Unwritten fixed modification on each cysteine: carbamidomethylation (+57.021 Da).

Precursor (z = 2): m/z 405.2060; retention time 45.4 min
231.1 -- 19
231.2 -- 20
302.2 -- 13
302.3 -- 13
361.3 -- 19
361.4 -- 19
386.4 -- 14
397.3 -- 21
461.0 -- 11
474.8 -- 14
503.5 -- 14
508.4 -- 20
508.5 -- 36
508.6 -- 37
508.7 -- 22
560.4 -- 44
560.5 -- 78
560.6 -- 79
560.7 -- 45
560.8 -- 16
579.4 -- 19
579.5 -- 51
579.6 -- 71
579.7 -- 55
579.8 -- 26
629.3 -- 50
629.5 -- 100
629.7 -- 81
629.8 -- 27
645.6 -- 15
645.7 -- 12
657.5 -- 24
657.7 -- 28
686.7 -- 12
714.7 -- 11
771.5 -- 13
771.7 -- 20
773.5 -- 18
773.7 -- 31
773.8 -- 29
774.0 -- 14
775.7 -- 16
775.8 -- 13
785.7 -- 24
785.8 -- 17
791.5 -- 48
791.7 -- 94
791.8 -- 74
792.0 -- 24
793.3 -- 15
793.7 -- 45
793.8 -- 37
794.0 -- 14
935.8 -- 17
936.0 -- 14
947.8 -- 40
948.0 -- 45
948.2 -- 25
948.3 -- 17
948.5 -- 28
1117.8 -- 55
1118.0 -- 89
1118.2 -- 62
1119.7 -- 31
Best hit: DDAFTIK
Est. probability: 0.25
Neutral mass: 808.397 Da
Peak assignments: 361.4 (y3), 508.6 (y4), 579.6 (y5), 231.2 (b2), 302.2 (b3)

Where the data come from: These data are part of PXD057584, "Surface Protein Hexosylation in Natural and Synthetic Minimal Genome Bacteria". The study's record names Mycoplasmoides genitalium G37 and Mycoplasma mycoides subsp. capri str. GM12. Experimental condition: strain: JCVI-Syn3A; material: membrane-enriched cell fraction; genotype: synthetic minimal genome; medium: SP4 medium with 3 mg/mL maltose; time: stationary phase; extract: trypsin/Lys-C digest, C18 cleanup. Cleavage enzyme: trypsin. Tandem mass spectra were obtained on LTQ Orbitrap Velos Pro. MS2 resolution: low (0.5 m/z tolerance).